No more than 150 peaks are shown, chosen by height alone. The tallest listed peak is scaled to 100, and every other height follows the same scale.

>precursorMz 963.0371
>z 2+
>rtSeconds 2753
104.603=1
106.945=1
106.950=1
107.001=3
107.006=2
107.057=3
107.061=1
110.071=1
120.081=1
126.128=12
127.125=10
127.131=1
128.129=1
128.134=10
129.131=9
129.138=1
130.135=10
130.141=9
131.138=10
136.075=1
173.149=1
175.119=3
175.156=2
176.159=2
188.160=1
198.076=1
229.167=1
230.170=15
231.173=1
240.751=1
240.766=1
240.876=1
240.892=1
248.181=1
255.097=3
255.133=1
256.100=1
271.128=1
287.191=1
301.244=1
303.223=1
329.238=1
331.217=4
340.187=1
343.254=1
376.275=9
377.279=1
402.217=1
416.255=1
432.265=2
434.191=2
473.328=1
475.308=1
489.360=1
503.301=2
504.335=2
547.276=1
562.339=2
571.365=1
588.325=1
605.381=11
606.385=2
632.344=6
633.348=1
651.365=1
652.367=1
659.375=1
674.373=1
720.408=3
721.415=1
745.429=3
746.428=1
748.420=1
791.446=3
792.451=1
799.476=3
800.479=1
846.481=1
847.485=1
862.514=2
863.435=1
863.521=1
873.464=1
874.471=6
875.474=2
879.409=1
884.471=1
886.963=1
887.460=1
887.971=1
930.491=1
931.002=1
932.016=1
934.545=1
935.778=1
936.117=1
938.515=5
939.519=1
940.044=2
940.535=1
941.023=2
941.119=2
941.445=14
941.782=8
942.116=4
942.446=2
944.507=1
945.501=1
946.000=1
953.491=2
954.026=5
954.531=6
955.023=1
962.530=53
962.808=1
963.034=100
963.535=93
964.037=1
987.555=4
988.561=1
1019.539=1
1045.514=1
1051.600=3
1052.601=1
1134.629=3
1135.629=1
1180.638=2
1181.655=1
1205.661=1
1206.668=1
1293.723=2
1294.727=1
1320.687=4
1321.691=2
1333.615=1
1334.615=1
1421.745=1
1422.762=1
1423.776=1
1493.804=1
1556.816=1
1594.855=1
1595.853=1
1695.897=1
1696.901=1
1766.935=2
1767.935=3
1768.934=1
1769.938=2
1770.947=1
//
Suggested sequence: [TMT6plex]-TTAELELFADTQK[TMT6plex] [99%]
Calculated mass: 1924.0559 Da
Precursor mass error: +1.9 ppm
Share of listed intensity explained: 70%
Cleavages seen: 12 of 12
Protein: Hydantoinase/oxoprolinase family protein (DQK91_07340, A0A6P1ZMB1)
Organism: Oceanidesulfovibrio marinus
Measured neutral mass: 1924.060 Da
Order taken from the database: none
Annotated peaks: 376.28: y1; 504.34: y2; 605.38: y3; 720.41: y4; 791.45: y5; 938.52: y6; 1051.60: y7; 1180.64: y8; 1293.72: y9; 1422.76: y10; 1493.80: y11; 1594.86: y12; 331.22: b1; 432.27: b2; 503.30: b3; 632.34: b4; 745.43: b5; 874.47: b6; 987.56: b7; 1134.63: b8; 1205.66: b9; 1320.69: b10; 1421.75: b11; 303.22: a1; 475.31: a3; 846.48: a6; 954.03: prec-H2O 2+; 963.03: prec 2+; 120.08: Imm-F; 230.17: cleaved tag; 126.13: reporter ion; 127.13: reporter ion; 127.13: reporter ion; 128.13: reporter ion; 128.13: reporter ion; 129.13: reporter ion; 129.14: reporter ion; 130.14: reporter ion; 130.14: reporter ion; 131.14: reporter ion; 231.17: cleaved tag iso1; 377.28: y1 iso1; 606.39: y3 iso1; 633.35: b4 iso1; 721.42: y4 iso1; 746.43: b5 iso1; 792.45: y5 iso1; 875.47: b6 iso1; 939.52: y6 iso1; 954.53: prec-H2O 2+ iso1; 963.54: prec 2+ iso1; 964.04: prec 2+ iso2; 988.56: b7 iso1; 1052.60: y7 iso1; 1135.63: b8 iso1; 1206.67: b9 iso1; 1294.73: y9 iso1; 1321.69: b10 iso1; 1423.78: y10 iso1; 1595.85: y12 iso1

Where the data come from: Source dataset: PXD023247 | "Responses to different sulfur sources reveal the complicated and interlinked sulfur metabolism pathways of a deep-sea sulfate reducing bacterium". The specimen is from Oceanidesulfovibrio marinus. Experimental condition: run type: fraction series; strain: CS1; material: cells. The peptides come from proteins digested with trypsin. How were the spectra acquired? On Q Exactive Plus, using HCD.